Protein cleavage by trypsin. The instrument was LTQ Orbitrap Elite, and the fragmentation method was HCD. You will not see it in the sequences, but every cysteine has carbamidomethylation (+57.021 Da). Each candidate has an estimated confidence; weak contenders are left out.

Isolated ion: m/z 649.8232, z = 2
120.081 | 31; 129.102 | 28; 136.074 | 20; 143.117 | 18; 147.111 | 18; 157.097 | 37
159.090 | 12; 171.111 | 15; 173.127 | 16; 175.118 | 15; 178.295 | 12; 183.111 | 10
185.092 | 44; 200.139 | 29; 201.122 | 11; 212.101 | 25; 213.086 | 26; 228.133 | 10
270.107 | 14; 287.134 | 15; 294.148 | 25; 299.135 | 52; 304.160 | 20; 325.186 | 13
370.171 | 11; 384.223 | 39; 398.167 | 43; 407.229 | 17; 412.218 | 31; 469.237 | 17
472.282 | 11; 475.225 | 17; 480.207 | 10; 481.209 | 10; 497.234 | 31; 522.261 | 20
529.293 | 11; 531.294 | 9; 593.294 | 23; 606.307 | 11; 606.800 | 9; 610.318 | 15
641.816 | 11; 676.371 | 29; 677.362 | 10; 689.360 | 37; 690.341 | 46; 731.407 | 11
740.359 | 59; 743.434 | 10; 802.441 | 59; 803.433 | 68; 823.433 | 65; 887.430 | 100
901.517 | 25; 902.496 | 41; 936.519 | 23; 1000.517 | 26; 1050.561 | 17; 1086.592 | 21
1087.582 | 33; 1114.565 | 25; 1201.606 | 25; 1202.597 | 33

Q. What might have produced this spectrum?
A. SPNIFFADIM[Oxidation]K (almost certain, 99%)

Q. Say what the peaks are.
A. y7 at 887.43; y7-CH4SO at 823.43; y6 at 740.36; b3 at 299.14; b2 at 185.09; a4 at 384.22; a2 at 157.10; immonium F at 120.08; b4 at 412.22; y1-H2O at 129.10; y8 at 1000.52; y2 at 294.15; y9 at 1114.57; y5 at 593.29; y8-CH4SO at 936.52; y4 at 522.26; y1 at 147.11; y3 at 407.23; y9-CH4SO at 1050.56; int. PNI at 325.19; y10++ at 606.31; y5-CH4SO at 529.29; int. FFAD at 481.21

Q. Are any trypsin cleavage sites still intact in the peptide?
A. No, none.

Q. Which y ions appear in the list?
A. y1, y2, y3, y4, y5, y6, y7, y8, y9 and y10.